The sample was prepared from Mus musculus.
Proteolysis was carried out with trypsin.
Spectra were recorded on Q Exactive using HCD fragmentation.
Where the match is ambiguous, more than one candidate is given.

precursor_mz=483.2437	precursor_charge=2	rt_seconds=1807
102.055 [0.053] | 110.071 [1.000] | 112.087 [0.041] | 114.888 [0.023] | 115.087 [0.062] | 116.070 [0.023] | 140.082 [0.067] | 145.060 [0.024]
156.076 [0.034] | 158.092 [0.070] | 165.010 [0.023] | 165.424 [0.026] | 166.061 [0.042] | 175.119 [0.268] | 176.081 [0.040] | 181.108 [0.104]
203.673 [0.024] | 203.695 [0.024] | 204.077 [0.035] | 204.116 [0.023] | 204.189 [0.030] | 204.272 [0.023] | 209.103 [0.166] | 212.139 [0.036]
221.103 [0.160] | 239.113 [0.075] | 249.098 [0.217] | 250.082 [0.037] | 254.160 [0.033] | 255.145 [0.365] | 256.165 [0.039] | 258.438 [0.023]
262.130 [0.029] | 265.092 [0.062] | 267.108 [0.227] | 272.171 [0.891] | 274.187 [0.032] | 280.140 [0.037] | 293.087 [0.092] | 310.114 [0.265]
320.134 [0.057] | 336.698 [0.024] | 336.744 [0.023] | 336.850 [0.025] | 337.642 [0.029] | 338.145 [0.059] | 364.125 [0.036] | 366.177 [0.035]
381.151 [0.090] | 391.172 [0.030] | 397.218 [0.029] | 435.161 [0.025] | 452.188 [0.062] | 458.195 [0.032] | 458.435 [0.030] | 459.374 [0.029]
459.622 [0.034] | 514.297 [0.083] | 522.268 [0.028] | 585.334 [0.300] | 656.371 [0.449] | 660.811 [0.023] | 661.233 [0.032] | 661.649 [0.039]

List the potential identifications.
(+42.01)-M(+15.99)YVLEPR
ID confidence: highly likely, 85%

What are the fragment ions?
272.171 (y2), 255.145 (y2-NH3), 175.119 (y1), 514.297 (y4), 158.092 (y1-NH3), 452.188 (b3), 102.055 (imm. E), 112.087 (imm. R-NH3), 254.160 (y2-H2O)